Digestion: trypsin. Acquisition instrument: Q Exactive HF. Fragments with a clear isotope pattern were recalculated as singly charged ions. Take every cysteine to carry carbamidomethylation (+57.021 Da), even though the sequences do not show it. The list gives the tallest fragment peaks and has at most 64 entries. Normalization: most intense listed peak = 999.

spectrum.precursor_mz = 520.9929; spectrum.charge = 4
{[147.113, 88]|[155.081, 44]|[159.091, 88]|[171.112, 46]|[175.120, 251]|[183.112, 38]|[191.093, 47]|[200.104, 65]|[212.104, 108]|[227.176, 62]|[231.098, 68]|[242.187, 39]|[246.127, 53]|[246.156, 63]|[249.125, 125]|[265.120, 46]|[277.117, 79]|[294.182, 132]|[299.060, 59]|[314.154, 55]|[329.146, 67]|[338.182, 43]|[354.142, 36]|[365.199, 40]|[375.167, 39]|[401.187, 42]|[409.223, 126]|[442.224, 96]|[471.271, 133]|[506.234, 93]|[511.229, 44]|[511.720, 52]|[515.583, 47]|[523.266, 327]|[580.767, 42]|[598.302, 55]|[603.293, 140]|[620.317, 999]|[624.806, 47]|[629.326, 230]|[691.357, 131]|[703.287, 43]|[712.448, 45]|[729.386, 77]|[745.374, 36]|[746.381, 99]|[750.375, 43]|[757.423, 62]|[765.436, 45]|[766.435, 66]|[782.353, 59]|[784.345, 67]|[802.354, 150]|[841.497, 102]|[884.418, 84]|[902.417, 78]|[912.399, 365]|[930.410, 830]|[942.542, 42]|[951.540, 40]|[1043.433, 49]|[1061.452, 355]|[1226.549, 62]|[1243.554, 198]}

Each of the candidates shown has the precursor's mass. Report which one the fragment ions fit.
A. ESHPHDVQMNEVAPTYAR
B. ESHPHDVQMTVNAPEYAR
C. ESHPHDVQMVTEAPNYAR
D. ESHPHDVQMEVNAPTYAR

Answer: C
Looking at matched b and y ions, we get 8 for A, 8 for B, 12 for C and 8 for D.

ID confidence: 0.99
Annotation: y1 at 175.120; y2 at 246.156; y3 at 409.223; y4 at 523.266; y5 at 620.317; y6 at 691.357; b3 at 354.142; b6 at 703.287; b7 at 802.354; b8 at 930.410; b9 at 1061.452; b10 2+ at 580.767; y4-NH3 at 506.234; y5-NH3 at 603.293; b7-H2O at 784.345; b8-H2O at 912.399; b9-H2O at 1043.433; b11-H2O at 1243.554; a8 at 902.417; PN internal at 212.104; TE internal at 231.098; PNY internal at 375.167